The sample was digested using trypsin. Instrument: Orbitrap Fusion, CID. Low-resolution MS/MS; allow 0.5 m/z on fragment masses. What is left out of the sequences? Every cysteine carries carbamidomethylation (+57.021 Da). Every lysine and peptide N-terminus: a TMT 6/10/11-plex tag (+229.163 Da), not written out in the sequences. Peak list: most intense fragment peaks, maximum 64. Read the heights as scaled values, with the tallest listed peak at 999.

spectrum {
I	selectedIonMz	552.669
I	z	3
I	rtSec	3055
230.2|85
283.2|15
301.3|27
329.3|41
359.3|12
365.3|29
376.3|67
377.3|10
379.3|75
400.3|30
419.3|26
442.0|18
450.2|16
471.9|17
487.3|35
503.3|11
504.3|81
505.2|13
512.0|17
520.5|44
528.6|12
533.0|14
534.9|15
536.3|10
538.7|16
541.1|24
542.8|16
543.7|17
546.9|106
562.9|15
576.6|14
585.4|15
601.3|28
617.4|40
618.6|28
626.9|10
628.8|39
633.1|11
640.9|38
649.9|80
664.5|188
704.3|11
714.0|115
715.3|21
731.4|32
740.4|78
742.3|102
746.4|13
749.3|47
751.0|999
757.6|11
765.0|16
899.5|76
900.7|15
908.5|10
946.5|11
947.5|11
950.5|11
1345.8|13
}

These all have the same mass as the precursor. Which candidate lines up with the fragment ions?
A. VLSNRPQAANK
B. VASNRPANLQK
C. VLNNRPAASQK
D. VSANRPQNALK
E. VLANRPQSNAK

Answer: B, VASNRPANLQK. Matched fragment ions of the b and y series: 6 for A, 19 for B, 8 for C, 12 for D and 6 for E.

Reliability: 99%
Peak assignments:
y10 2+ 664.5
precursor-H2O 3+ 546.9
y2 504.3
b5-NH3 740.4
y6 899.5
b5 2+ 379.3
y1 376.3
b8 2+ 520.5
b1 329.3
y3 617.4
y9 2+ 628.8
b10 2+ 640.9
y4 731.4
b2 400.3
b4 601.3
y2 M+1 505.2
y1 M+1 377.3